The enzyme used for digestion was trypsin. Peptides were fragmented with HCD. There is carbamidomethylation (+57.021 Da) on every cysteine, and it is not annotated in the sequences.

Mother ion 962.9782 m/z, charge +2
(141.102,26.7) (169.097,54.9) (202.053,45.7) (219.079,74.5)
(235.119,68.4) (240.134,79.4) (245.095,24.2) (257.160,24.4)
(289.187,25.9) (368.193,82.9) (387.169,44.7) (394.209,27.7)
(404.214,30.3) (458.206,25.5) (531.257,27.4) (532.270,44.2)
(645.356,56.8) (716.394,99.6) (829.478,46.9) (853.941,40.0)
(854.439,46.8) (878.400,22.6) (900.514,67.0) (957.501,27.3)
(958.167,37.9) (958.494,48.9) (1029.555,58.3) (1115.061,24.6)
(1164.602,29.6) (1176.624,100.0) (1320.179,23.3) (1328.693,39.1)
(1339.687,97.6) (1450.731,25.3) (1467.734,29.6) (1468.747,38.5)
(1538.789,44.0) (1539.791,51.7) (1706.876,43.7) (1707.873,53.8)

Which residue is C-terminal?
K, lysine.

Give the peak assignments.
289.19 y(3)+ +AAK; 404.21 y(4)+ +D; 532.27 y(5)+ +Q; 645.36 y(6)+ +L; 716.39 y(7)+ +A; 829.48 y(8)+ +I; 900.51 y(9)+ +A; 1029.56 y(10)+ +E; 1176.62 y(11)+ +F; 1339.69 y(12)+ +Y; 1467.73 y(13)+ +Q; 1538.79 y(14)+ +A; 1706.88 y(16)+ +PA; 853.94 y(16)++; 219.08 b(2)+ +AM[Oxidation]; 387.17 b(4)+ +PA; 458.21 b(5)+ +A; 1450.73 y(13)-NH3+; 394.21 b(5)-CH4SO+; 141.10 int PA-CO; 169.10 int PA; 240.13 int PAA; 245.10 int M[Oxidation]P; 368.19 int PAAQ; 531.26 int PAAQY; 854.44 y(16)++ M+1; 1468.75 y(13)+ M+1; 1539.79 y(14)+ M+1; 1707.87 y(16)+ M+1

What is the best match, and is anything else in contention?
AM[Oxidation]PAAQYFEAIALQDAAK, probability 99%

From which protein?
Thiol:disulfide interchange protein (B9G79_14560, A0A1Z3NB67, Bdellovibrio bacteriovorus), residues 147 to 164.